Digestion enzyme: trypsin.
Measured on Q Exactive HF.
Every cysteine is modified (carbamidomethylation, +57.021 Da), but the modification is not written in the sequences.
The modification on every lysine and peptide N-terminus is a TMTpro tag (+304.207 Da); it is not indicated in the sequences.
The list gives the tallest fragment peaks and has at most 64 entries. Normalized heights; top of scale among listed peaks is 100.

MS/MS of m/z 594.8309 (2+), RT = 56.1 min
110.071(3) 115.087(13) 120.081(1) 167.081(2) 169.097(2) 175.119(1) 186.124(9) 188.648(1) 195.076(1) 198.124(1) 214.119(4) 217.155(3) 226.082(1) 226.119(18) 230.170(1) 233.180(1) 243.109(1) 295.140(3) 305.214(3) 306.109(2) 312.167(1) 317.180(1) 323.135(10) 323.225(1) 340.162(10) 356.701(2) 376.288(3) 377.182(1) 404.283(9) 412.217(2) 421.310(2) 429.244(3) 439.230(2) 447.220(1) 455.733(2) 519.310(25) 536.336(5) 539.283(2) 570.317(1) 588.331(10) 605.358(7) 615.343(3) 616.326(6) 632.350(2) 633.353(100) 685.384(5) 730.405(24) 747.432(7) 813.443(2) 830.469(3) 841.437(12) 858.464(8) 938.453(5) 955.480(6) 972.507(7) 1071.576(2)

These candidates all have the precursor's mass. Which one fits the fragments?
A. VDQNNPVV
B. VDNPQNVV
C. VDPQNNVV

B, peptide VDNPQNVV. Ion types: b and y; matched: 5 for A, 8 for B and 6 for C.

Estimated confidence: high
Ions assigned: {"int(NV-CO)": 186.124, "int(PQ-CO)": 198.124, "int(NV)": 214.119, "y2": 217.155, "int(PQ)": 226.119, "int(QN)": 243.109, "cleaved tag": 305.214, "int(NPQ)": 340.162, "a1": 376.288, "b1": 404.283, "int(PQNV)": 439.230, "b2": 519.310, "y5-NH3": 539.283, "a3": 605.358, "b3-H2O": 615.343, "b3-NH3": 616.326, "b3": 633.353, "b4": 730.405, "a5": 830.469, "b5-NH3": 841.437, "b5": 858.464, "b6-NH3": 955.480, "b6": 972.507, "b7": 1071.576}